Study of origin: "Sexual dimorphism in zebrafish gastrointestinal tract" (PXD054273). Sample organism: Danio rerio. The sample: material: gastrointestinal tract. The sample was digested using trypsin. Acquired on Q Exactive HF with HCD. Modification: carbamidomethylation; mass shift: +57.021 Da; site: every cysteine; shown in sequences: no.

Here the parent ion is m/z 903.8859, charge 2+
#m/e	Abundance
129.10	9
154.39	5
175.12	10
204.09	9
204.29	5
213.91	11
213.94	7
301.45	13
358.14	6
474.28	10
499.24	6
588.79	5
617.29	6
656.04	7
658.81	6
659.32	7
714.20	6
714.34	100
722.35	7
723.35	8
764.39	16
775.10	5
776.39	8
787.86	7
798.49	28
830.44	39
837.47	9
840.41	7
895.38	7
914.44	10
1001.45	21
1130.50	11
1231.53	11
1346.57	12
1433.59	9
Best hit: GQSTSDTESAEPPETDR (99%)
Modifications: none | Elemental formula: C70H111N21O35 | Theoretical neutral mass: 1805.7551 Da | Intensity explained: 42% | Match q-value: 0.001 | Protein's organism: Danio rerio | Observed mass: 1805.757 Da | Stretches of unproven order: G1-T4, S9-E11, P13-D16
Peak labels:
175.12  y(1)
617.29  y(5)
714.34  y(6)
1001.45  y(9)
1130.50  y(10)
1231.53  y(11)
1346.57  y(12)
1433.59  y(13)
895.38  p-NH3 2+